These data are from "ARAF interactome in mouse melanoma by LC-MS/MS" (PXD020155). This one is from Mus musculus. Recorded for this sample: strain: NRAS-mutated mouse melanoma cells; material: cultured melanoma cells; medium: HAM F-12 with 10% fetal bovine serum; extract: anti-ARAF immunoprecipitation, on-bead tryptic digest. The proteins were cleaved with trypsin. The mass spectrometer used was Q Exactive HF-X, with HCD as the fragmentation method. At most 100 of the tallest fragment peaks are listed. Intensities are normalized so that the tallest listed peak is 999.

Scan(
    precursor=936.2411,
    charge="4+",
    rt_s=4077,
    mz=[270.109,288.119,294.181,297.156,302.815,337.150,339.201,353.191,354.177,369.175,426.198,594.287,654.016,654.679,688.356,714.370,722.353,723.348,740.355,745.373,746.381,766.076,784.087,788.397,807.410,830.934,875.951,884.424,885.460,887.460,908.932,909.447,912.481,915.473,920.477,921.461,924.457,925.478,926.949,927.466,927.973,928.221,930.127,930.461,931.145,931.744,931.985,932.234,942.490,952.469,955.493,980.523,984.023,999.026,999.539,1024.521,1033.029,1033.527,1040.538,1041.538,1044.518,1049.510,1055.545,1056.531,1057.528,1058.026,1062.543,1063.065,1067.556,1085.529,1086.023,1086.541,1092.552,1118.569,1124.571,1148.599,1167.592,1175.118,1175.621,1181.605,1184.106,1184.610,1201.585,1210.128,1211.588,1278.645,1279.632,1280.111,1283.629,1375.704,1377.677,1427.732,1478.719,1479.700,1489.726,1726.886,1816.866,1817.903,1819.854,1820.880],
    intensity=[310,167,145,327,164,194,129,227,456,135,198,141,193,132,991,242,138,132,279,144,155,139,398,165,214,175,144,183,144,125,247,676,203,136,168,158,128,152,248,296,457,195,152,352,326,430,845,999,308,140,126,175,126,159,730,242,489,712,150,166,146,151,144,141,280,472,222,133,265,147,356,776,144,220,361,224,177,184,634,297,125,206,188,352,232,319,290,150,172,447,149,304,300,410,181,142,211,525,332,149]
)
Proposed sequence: QNKPTGFALGSIEGRVAIHYINPPNPAKDNFTFK
ID confidence: low
Labelled peaks:
y2: 294.181
y9: 1067.556
y10: 1181.605
y11: 1278.645
y12: 1375.704
y12^2: 688.356
y13: 1489.726
y13^2: 745.373
y31^3: 1124.571
b3-H2O: 353.191
b3-NH3: 354.177
b19-NH3^2: 980.523
b22-H2O^2: 1175.118
b22-NH3^2: 1175.621
p-H2O^4: 931.744
p-NH3^4: 931.985
p-NH3^4 13C: 932.234